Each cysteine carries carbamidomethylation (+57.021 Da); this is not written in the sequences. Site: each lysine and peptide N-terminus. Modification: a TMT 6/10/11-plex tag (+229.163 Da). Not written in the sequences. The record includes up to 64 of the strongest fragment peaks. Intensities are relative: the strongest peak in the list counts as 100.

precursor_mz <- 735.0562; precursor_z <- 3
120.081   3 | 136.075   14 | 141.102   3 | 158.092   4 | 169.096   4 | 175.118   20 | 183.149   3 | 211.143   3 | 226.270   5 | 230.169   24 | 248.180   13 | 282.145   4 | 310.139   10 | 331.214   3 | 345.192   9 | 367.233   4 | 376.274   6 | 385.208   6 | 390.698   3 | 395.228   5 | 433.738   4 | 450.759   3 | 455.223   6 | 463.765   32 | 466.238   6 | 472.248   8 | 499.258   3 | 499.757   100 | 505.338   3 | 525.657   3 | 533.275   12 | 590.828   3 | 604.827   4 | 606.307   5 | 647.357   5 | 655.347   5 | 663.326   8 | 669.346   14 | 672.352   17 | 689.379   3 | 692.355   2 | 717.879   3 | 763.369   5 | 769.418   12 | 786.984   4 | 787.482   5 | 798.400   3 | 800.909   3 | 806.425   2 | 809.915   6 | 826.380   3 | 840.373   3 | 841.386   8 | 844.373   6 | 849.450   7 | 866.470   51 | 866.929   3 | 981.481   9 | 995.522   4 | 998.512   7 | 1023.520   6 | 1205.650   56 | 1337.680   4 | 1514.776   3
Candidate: TSDRPPDPLEPPSLPAER
Certainty: confident
Modifications: only the fixed ones
Molecular formula: C93[13C]4H156N25[15N]O32
Calculated mass: 2202.1484 Da
Mass error: -0.7 ppm
Share of listed intensity explained: 73%
Bond coverage: 10 of 17
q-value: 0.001
From protein: Mitochondrial antiviral-signaling protein (MAVS, Q7Z434)
Order taken from the database: S2-D3, P5-D7, P8-L9, P12-S13, P15-E17
Peaks accounted for: 175.12 y1, 472.25 y4, 769.42 y7, 385.21 y7^2+, 866.47 y8, 433.74 y8^2+, 995.52 y9, 1205.65 y11, 1514.78 y14, 331.21 b1, 533.28 b3, 689.38 b4, 345.19 b4^2+, 998.51 b7, 499.76 b7^2+, 604.83 b9^2+, 1337.68 b10, 669.35 b10^2+, 717.88 b11^2+, 809.92 b13^2+, 158.09 y1-NH3, 455.22 y4-NH3, 655.35 y6-NH3, 849.45 y8-NH3, 672.35 b4-NH3, 981.48 b7-NH3, 800.91 b13-H2O^2+, 141.10 int. PA-CO, 169.10 int. PA, 183.15 int. PL-CO, 211.14 int. PL, 282.15 int. PPS, 310.14 int. PPD, 395.23 int. PPSL, 466.24 int. DRPP, 230.17 intact tag

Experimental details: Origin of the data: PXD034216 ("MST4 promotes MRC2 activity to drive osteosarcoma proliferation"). Biological source: Homo sapiens. Recorded for this sample: strain: SaOS-2; material: osteosarcoma cells; tmt mix: MST4 overexpression and empty vector control, three replicates each. The proteins had been digested by trypsin. Recorded with HCD fragmentation (instrument: Orbitrap Fusion).